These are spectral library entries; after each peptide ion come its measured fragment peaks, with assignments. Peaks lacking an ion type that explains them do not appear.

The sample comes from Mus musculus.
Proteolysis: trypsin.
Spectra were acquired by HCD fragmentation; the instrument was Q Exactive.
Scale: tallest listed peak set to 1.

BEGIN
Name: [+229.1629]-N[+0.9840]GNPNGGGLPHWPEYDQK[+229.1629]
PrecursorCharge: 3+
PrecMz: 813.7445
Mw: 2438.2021
230.171/1.00 [cleaved tag]
345.198/0.67 [b1]
235.119/0.65 [internal PH]
504.335/0.58 [y2]
207.124/0.57 [internal PH-CO]
898.423/0.51 [b8]
376.276/0.50 [y1]
110.072/0.48 [H immonium]
1011.508/0.47 [b9]
1008.522/0.47 [y6]
516.264/0.35 [b3]
983.518/0.29 [a9]
623.313/0.16 [b11^2]
782.425/0.15 [y4]
487.308/0.12 [y2-NH3]
619.364/0.12 [y3]
1194.594/0.11 [y7]
159.092/0.07 [W immonium]
727.358/0.07 [b5]
870.430/0.07 [a8]
227.103/0.07 [internal PE]
911.464/0.06 [y5]
136.076/0.06 [Y immonium]
101.072/0.06 [Q immonium]
421.202/0.04 [internal PHW]
324.146/0.04 [internal HW]
486.323/0.04 [y2-H2O]
END
ID confidence: 0.98